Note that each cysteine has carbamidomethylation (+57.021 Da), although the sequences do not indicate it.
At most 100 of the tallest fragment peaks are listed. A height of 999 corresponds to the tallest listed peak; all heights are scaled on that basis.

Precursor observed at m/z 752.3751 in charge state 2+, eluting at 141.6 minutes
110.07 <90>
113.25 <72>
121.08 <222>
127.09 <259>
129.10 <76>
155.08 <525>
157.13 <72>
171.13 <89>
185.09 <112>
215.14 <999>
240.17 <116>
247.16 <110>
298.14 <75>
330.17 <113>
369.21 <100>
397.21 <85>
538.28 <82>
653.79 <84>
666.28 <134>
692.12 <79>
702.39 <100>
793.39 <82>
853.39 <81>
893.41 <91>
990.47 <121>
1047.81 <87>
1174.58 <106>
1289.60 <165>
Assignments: y2+ (215.14); y3+ (330.17); b2+ (155.08); b4+ (397.21); b8+ (853.39); b9+ (990.47); b11+ (1174.58); b12+ (1289.60); a2+ (127.09); a3+ (240.17); a4+ (369.21); H immonium (110.07)
Call: GPLENLNDHLADPV
Match probability: 85%
Error: -0.6 ppm | Matched intensity: 64% | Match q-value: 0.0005 | Neutral mass: 1502.736 Da | Cleavage: one end was not made by the enzyme

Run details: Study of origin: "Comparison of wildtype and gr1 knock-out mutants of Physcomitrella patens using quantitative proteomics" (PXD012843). Species sampled: Physcomitrium patens. Sample conditions: material: protonema; treatment: low light; mixed genotypes: wild type background (plastid roGFP2 sensor line) and gr1 knockout. The digesting enzyme was trypsin. For these measurements the instrument was Q Exactive and fragmentation was done by HCD.